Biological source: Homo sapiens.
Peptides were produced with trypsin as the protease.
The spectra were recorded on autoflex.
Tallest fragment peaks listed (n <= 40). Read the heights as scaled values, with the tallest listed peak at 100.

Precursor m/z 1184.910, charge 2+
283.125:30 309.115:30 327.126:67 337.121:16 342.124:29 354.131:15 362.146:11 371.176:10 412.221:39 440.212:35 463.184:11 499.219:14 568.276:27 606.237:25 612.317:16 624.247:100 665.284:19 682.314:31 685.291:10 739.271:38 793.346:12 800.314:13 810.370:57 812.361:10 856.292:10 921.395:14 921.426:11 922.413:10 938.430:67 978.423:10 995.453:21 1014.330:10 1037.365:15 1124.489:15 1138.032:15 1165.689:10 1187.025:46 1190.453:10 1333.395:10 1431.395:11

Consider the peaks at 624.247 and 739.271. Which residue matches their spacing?
The spacing of 115.024 matches aspartate (D), whose residue mass is 115.027.

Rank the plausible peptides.
(pyro)-QSQIQNQQGEDS(ph)GS(ph)DPEDTY
Confidence in the match: 0.99

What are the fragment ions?
y2 at 283.13 | b3-H2O at 309.12 | b3 at 327.13 | b4 at 440.21 | b5 at 568.28 | y5-H2O at 606.24 | y5 at 624.25 | b6-NH3 at 665.28 | b6 at 682.31 | y6 at 739.27 | b7-NH3 at 793.35 | b7 at 810.37 | b8-NH3 at 921.40 | b8 at 938.43 | b9-NH3 at 978.42 | b9 at 995.45 | b10 at 1124.49 | y12-H3PO4 at 1333.40 | y12 at 1431.40

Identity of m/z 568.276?
The peak at m/z 568.276 comes from b5, that is, the first 5 residues (QSQIQ), charge 1+.

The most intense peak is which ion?
The signal at m/z 624.247 corresponds to y5, namely the last 5 residues (PEDTY), charge 1+.

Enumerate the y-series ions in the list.
y2, y5, y6 and y12.